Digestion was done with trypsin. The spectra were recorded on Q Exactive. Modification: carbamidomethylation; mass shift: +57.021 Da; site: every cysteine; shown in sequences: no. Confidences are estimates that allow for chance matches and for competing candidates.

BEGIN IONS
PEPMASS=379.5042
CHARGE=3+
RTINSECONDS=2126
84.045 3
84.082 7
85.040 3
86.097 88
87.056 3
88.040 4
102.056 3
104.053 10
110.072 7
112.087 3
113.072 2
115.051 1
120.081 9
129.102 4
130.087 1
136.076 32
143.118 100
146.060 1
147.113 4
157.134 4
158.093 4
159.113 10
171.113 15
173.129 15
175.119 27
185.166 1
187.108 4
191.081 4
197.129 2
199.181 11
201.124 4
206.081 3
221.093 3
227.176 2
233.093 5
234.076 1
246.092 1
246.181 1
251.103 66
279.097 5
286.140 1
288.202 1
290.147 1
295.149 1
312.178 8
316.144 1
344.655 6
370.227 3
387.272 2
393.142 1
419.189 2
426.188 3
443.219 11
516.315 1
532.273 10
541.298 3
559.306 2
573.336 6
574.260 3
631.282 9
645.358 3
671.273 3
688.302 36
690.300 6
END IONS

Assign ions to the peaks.
175.119 is y_1, 312.178 is y_2, 443.219 is y_3, 574.260 is y_4, 631.282 is y_5, 316.144 is y_5^2, 688.302 is y_6, 344.655 is y_6^2, 426.188 is y_7^2, 171.113 is b_2, 286.140 is b_3, 158.093 is y_1-NH3, 295.149 is y_2-NH3, 671.273 is y_6-NH3, 143.118 is a_2, 87.056 is internal-GG-CO, 115.051 is internal-GG, 221.093 is internal-YG, 246.092 is internal-GGM, 251.103 is internal-DY-CO, 279.097 is internal-DY, 393.142 is internal-DYGG, 86.097 is imm L/I, 88.040 is imm D, 104.053 is imm M, 110.072 is imm H, 112.087 is imm R-NH3, 136.076 is imm Y

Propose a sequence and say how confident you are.
GIDYGGMMHR, 0.99

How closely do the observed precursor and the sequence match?
Calculated m/z: 379.5040; error: +0.4 ppm.

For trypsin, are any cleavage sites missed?
No, none.